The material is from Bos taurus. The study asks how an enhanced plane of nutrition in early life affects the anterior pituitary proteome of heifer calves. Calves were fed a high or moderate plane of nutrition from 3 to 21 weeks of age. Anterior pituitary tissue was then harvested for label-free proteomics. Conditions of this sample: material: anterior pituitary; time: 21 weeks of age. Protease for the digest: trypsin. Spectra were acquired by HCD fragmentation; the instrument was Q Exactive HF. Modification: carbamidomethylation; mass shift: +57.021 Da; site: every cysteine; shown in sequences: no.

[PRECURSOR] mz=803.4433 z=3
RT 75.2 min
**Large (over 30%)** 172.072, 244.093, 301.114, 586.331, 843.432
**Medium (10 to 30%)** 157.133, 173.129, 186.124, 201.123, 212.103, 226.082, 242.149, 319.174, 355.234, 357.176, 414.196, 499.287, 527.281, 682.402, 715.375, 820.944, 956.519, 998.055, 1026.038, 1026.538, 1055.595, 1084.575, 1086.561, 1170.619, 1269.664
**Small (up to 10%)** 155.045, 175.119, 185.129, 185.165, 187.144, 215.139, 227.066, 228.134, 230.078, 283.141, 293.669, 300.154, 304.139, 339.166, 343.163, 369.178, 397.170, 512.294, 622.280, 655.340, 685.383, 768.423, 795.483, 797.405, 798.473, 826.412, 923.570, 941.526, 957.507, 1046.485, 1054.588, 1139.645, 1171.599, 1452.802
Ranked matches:
  NGEILQISVGKVDVIQEPGLSGR (confident)
Modified residues: none
Chemical formula: C104H178N30O35
Calculated monoisotopic mass: 2407.3071 Da
Precursor mass error: +0.4 ppm
Backbone bonds with an ion: 15 of 22
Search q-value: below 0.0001
Taxon: Bos taurus
Observed mass: 2407.308 Da
What each peak is: {"155.05": "b2-NH3", "172.07": "b2", "173.13": "int. IS-CO", "175.12": "y1", "186.12": "int. GK", "201.12": "int. IS", "242.15": "int. LQ", "293.67": "y6++", "300.15": "int. GEI", "301.11": "b3", "319.17": "y3", "355.23": "int. ILQ", "397.17": "b4-NH3", "414.20": "b4", "499.29": "a5", "527.28": "b5", "586.33": "y6", "655.34": "b6", "715.38": "y7", "768.42": "b7", "820.94": "y16++", "826.41": "y8-NH3", "843.43": "y8", "941.53": "y18++", "956.52": "y9", "998.06": "y19++", "1055.60": "y10", "1139.65": "b11", "1170.62": "y11", "1269.66": "y12", "1452.80": "b14"}
Probable co-eluting peptide: QDLPNAMNAAEITDKLGLHSLR (3+), giving b2 244.09, b3 357.18, y4 512.29, y6 682.40, y7 795.48